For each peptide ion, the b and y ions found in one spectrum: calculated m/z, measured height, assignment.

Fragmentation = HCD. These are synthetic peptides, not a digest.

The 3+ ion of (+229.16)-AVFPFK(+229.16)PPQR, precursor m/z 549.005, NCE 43
175.119 / 100 y1
301.207 / 66 b1
400.230 / 7 y3
400.276 / 98 b2
427.774 / 5 y5²⁺
497.283 / 85 y4
547.344 / 96 b3
549.835 / 48 y7²⁺
574.865 / 68 b6²⁺
623.369 / 27 y8²⁺
644.397 / 6 b4
672.903 / 8 y9²⁺
735.947 / 9 b9²⁺
791.465 / 17 b5
854.541 / 9 y5
1001.609 / 13 y6
1098.662 / 63 y7
1245.731 / 13 y8

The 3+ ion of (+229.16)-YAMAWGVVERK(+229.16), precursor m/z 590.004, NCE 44
266.692 / 23 y2²⁺
331.213 / 4 y3²⁺
376.276 / 100 y1
380.748 / 3 y4²⁺
393.234 / 58 b1
430.282 / 12 y5²⁺
458.793 / 5 y6²⁺
464.271 / 79 b2
532.377 / 9 y2
551.832 / 11 y7²⁺
587.351 / 14 y8²⁺
595.311 / 72 b3
652.871 / 11 y9²⁺
661.419 / 4 y3
666.348 / 72 b4
688.390 / 27 y10²⁺
760.488 / 10 y4
852.428 / 13 b5
909.449 / 48 b6
916.578 / 22 y6
1008.517 / 9 b7
1102.657 / 13 y7
1173.694 / 9 y8
1304.735 / 5 y9
1375.772 / 5 y10

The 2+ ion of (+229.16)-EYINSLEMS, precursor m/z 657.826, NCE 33
106.050 / 8 y1
237.090 / 39 y2
359.213 / 9 b1
366.133 / 2 y3
522.276 / 27 b2
635.360 / 44 b3
749.403 / 45 b4
836.435 / 100 b5
949.519 / 39 b6
1078.562 / 74 b7

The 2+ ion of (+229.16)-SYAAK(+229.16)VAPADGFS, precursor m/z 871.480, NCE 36
253.118 / 4 y2
317.202 / 23 b1
425.167 / 1 y4
480.266 / 16 b2
539.837 / 66 b6²⁺
551.303 / 20 b3
575.355 / 100 b7²⁺
593.257 / 22 y6
622.340 / 16 b4
623.882 / 6 b8²⁺
659.400 / 13 b9²⁺
664.294 / 7 y7
716.914 / 89 b10²⁺
745.424 / 21 b11²⁺
818.959 / 10 b12²⁺
979.598 / 20 b5
1078.666 / 11 b6
1120.620 / 2 y9
1149.703 / 13 b7
1191.657 / 1 y10

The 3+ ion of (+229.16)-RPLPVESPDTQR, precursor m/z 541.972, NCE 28
175.119 / 12 y1
193.639 / 2 b1²⁺
298.708 / 6 b3²⁺
308.656 / 12 y5²⁺
347.234 / 5 b4²⁺
352.172 / 4 y6²⁺
386.271 / 2 b1
396.768 / 9 b5²⁺
404.225 / 59 y3
461.290 / 25 b6²⁺
504.806 / 18 b7²⁺
514.754 / 4 y9²⁺
519.252 / 4 y4
596.408 / 1 b3
610.845 / 100 b9²⁺
616.305 / 15 y5
661.369 / 8 b10²⁺
703.337 / 14 y6
725.399 / 9 b11²⁺
792.529 / 1 b5
832.380 / 10 y7
921.572 / 2 b6
931.448 / 2 y8
1028.501 / 4 y9

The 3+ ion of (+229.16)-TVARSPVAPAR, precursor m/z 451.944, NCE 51
175.119 / 100 y1
246.156 / 7 y2
257.161 / 5 y5²⁺
329.216 / 22 b4²⁺
331.218 / 68 b1
343.209 / 27 y3
372.732 / 7 b5²⁺
414.246 / 34 y4
421.258 / 2 b6²⁺
430.286 / 60 b2
462.772 / 2 y9²⁺
470.793 / 6 b7²⁺
501.323 / 29 b3
513.314 / 16 y5
610.367 / 20 y6
697.399 / 9 y7

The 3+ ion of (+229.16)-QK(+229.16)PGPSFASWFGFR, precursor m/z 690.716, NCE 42
120.081 / 85 F immonium
175.119 / 71 y1
322.187 / 7 y2
358.229 / 100 b1
379.209 / 20 y3
406.773 / 6 b3²⁺
435.284 / 37 b4²⁺
483.810 / 2 b5²⁺
509.251 / 16 y8²⁺
526.277 / 18 y4
527.326 / 31 b6²⁺
600.861 / 28 b7²⁺
636.379 / 34 b8²⁺
679.895 / 39 b9²⁺
712.357 / 8 y5
715.487 / 13 b2
772.935 / 3 b10²⁺
799.389 / 14 y6
856.959 / 10 y13²⁺
869.561 / 3 b4
870.426 / 17 y7
874.980 / 2 b12²⁺
948.514 / 3 b13²⁺
1017.494 / 9 y8
1104.526 / 8 y9
1201.579 / 9 y10
1258.600 / 11 y11
1355.653 / 34 y12
1358.783 / 2 b9

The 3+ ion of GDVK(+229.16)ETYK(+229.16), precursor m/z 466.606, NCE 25
173.056 / 5 b2
270.173 / 5 y2²⁺
272.124 / 9 b3
315.195 / 12 b4²⁺
320.697 / 5 y3²⁺
376.276 / 51 y1
379.716 / 8 b5²⁺
430.240 / 14 b6²⁺
539.339 / 100 y2
563.847 / 35 y5²⁺
613.381 / 3 y6²⁺
629.382 / 19 b4
640.387 / 41 y3
758.425 / 10 b5
769.429 / 20 y4
859.472 / 3 b6

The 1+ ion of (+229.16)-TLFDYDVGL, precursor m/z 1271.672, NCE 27
331.218 / 12 b1
444.302 / 21 b2
591.370 / 21 b3
706.397 / 76 b4
869.461 / 23 b5
941.461 / 1 y8
984.488 / 100 b6
1083.556 / 64 b7
1140.578 / 21 b8

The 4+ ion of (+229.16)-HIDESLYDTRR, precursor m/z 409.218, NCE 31
175.119 / 19 y1
184.118 / 12 b1²⁺
216.638 / 100 y3²⁺
240.660 / 2 b2²⁺
274.151 / 3 y4²⁺
298.174 / 29 b3²⁺
331.220 / 1 y2
355.683 / 9 y5²⁺
362.695 / 9 b4²⁺
367.229 / 74 b1
406.211 / 13 b5²⁺
412.225 / 8 y6²⁺
432.268 / 5 y3
455.741 / 27 y7²⁺
480.313 / 7 b2
520.262 / 29 y8²⁺
547.295 / 2 y4
577.775 / 43 y9²⁺
595.340 / 10 b3
601.798 / 1 b8²⁺
710.358 / 2 y5
724.383 / 5 b4
811.415 / 12 b5
924.499 / 4 b6

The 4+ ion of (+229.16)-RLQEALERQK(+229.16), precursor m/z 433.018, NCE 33
193.639 / 9 b1²⁺
250.181 / 3 b2²⁺
252.671 / 1 y2²⁺
314.211 / 6 b3²⁺
330.721 / 29 y3²⁺
376.276 / 50 y1
378.732 / 22 b4²⁺
386.271 / 1 b1
395.243 / 24 y4²⁺
409.245 / 45 b8³⁺
414.250 / 42 b5²⁺
451.785 / 46 y5²⁺
451.932 / 10 b9³⁺
470.793 / 56 b6²⁺
487.303 / 100 y6²⁺
499.355 / 14 b2
504.334 / 29 y2
535.314 / 63 b7²⁺
551.825 / 45 y7²⁺
613.364 / 7 b8²⁺
615.854 / 10 y8²⁺
672.396 / 6 y9²⁺
827.494 / 2 b5
940.578 / 2 b6

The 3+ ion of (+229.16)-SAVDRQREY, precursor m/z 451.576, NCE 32
182.081 / 27 y1
317.202 / 13 b1
376.196 / 75 y5²⁺
379.722 / 22 b5²⁺
388.239 / 100 b2
443.751 / 17 b6²⁺
467.225 / 8 y3
487.308 / 36 b3
518.762 / 10 y8²⁺
595.283 / 30 y4
602.335 / 83 b4

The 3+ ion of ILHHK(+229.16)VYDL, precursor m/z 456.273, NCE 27
132.102 / 41 y1
247.129 / 36 y2
251.150 / 16 b4²⁺
364.234 / 17 b3
410.192 / 8 y3
429.779 / 52 b5²⁺
433.763 / 9 y5²⁺
479.313 / 88 b6²⁺
502.292 / 13 y6²⁺
560.845 / 60 b7²⁺
570.822 / 65 y7²⁺
618.359 / 100 b8²⁺
627.364 / 61 y8²⁺
866.518 / 8 y5